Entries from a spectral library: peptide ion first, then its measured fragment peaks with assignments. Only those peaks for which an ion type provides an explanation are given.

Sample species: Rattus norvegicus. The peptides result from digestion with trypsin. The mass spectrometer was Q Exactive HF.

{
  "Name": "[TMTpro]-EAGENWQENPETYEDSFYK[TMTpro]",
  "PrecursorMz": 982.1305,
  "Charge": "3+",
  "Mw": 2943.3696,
  "peak_list": [[120.081,5,"Imm-F"],[136.076,10,"Imm-Y"],[159.091,42,"Imm-W"],[199.107,10,"int(PE-CO)"],[212.103,5,"int(NP)"],[227.102,23,"int(PE)"],[237.123,8,"int(TY-CO)"],[258.108,7,"int(QE)"],[265.118,7,"int(TY)"],[293.113,4,"int(YE)"],[305.214,6,"cleaved tag"],[310.139,28,"int(PET-H2O)"],[315.145,5,"int(WQ)"],[328.150,20,"int(PET)"],[354.140,4,"int(QEN-H2O)"],[372.151,4,"int(QEN)"],[434.257,20,"b1"],[451.319,58,"y1"],[505.294,16,"b2"],[562.315,11,"b3"],[614.383,90,"y2"],[620.256,7,"int(PETYE)"],[663.363,5,"a4"],[691.358,41,"b4"],[735.283,11,"int(PETYED)"],[761.452,35,"y3"],[777.405,6,"a5"],[805.400,100,"b5"],[848.483,43,"y4"],[945.500,4,"y5-H2O"],[963.485,5,"a6"],[963.506,47,"y5"],[973.462,5,"b6-H2O"],[991.480,61,"b6"],[1074.542,10,"y6-H2O"],[1092.553,40,"y6"],[1102.513,12,"b7-NH3"],[1119.538,41,"b7"],[1220.587,6,"a8"],[1231.555,11,"b8-NH3"],[1248.581,55,"b8"],[1255.616,22,"y7"],[1334.630,8,"a9"],[1345.597,16,"b9-NH3"],[1356.664,16,"y8"],[1362.623,64,"b9"],[1459.676,4,"b10"],[1564.749,11,"y10-H2O"],[1571.691,12,"b11-NH3"],[1582.759,22,"y10"]]
}
Reliability: firm, 99%

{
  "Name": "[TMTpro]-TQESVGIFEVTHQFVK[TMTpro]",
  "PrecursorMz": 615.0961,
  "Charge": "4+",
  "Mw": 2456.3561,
  "peak_list": [[110.071,41,"Imm-H"],[120.081,100,"Imm-F"],[305.214,13,"cleaved tag"],[451.320,80,"y1"],[550.388,38,"y2"],[697.457,63,"y3"],[807.503,11,"y4-H2O"],[825.515,40,"y4"],[906.487,12,"b6"],[962.575,37,"y5"],[1063.622,20,"y6"],[1291.735,13,"y8"],[1420.778,10,"y9-H2O"],[1438.802,36,"y9"],[1551.888,10,"y10"],[1608.906,23,"y11"]]
}
Reliability: firm, 99%